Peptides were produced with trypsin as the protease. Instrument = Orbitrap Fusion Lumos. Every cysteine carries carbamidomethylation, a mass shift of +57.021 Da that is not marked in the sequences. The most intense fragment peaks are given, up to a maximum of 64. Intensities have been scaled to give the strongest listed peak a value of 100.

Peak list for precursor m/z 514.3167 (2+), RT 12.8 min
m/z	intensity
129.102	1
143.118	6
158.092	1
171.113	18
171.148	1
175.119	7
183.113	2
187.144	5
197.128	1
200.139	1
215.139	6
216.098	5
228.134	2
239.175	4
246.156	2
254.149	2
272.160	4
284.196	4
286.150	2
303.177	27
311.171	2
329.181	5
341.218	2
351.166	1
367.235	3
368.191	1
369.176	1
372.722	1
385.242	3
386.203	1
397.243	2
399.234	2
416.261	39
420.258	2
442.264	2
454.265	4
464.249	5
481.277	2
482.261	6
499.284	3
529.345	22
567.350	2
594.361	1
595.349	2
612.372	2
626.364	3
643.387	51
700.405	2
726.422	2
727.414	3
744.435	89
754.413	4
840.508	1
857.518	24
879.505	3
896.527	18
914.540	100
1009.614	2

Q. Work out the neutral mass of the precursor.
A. 1026.619 Da, the result of (m/z minus 1.00728) times 2.

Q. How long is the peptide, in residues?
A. It has 10 residues.

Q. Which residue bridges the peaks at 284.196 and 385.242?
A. The match is threonine (T): gap 101.046, residue mass 101.048.

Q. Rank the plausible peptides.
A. IGLTNLLGAR
Conf.: confident

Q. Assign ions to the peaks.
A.
143.118	a2
158.092	y1-NH3
171.113	b2
175.119	y1
187.144	int(LT-CO)
197.128	int(LT-H2O)
200.139	int(NL-CO)
215.139	int(LT)
216.098	int(TN)
228.134	int(NL)
246.156	y2
254.149	int(GLT-H2O)
272.160	int(GLT)
284.196	b3
286.150	y3-NH3
303.177	y3
311.171	int(LTN-H2O)
329.181	int(LTN)
341.218	int(NLL)
367.235	b4-H2O
372.722	y7++
385.242	b4
386.203	int(GLTN)
399.234	y4-NH3
416.261	y4
420.258	y8-H2O++
442.264	int(LTNL)
481.277	b5-H2O
482.261	b5-NH3
499.284	b5
529.345	y5
594.361	b6-H2O
595.349	b6-NH3
612.372	b6
626.364	y6-NH3
643.387	y6
726.422	y7-H2O
727.414	y7-NH3
744.435	y7
857.518	y8
896.527	y9-H2O
914.540	y9